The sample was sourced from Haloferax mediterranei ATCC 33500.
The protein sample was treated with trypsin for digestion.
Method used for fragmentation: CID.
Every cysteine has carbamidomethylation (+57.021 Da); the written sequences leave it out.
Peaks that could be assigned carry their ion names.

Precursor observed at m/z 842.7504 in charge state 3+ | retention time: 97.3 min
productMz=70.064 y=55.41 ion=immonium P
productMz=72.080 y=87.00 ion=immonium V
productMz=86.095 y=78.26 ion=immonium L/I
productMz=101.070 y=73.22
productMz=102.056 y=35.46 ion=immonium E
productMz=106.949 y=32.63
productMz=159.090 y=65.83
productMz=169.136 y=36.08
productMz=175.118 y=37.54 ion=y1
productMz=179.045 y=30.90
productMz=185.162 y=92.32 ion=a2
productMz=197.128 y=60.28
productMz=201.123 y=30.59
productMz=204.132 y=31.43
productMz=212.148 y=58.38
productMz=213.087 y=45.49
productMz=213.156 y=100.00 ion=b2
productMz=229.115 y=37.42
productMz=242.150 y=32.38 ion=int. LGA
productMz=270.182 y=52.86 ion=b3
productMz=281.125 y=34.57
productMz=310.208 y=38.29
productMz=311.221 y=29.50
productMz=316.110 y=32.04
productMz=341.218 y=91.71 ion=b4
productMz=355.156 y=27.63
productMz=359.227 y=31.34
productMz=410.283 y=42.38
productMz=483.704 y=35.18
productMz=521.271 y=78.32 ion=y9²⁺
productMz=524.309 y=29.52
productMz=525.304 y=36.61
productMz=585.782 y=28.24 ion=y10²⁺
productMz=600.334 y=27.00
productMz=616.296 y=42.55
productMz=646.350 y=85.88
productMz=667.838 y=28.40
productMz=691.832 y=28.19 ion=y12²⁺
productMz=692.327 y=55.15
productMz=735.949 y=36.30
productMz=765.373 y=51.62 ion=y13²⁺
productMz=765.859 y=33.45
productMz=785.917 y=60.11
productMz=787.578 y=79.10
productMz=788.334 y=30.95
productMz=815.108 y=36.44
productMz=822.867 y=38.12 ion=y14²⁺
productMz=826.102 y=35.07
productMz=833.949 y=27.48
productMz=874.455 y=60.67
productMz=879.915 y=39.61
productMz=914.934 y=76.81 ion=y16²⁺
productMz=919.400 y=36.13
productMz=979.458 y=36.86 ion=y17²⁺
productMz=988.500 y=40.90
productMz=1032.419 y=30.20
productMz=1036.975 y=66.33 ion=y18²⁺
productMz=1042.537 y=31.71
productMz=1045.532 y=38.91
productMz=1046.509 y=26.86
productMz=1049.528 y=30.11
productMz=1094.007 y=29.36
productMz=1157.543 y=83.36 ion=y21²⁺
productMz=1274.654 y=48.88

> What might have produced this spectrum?
1. VLGALDEAIDFPDEPGPMHAYLR (almost certain)